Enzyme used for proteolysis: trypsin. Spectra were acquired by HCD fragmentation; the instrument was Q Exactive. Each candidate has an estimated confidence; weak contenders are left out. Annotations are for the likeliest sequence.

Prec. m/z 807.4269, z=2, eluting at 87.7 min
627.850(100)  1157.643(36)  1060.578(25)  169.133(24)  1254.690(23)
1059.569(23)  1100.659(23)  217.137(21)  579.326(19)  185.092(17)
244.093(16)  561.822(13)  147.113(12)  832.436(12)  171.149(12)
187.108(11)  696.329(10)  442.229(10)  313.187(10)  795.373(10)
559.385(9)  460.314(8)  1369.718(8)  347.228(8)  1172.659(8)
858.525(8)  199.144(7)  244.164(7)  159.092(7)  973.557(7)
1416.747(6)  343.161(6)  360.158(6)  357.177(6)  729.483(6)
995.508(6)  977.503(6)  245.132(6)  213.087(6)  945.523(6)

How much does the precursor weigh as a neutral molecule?
The expression (m/z − 1.00728) × 2 evaluates to 1612.839 Da.

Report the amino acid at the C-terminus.
Lysine (K).

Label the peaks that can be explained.
627.850 y12^2+; 1157.643 y11; 1060.578 y10; 1254.690 y12; 217.137 a2; 579.326 y11^2+; 185.092 PS internal; 147.113 y1; 171.149 VV-CO internal; 559.385 y5; 460.314 y4; 1369.718 y13; 347.228 y3; 858.525 y8; 199.144 VV internal; 973.557 y9; 360.158 b3; 729.483 y7; 245.132 b2; 213.087 DP internal

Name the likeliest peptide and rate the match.
LMDPPSDEAVVLSIK
ID confidence: 99%

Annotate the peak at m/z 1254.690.
Identity of m/z 1254.690: y12 - the last 12 residues (PPSDEAVVLSIK), charge 1+.

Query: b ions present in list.
b2 and b3.

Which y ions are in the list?
y1, y3, y4, y5, y7, y8, y9, y10, y11, y12 and y13.

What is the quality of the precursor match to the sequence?
Calc. m/z 807.4264, error +0.6 ppm.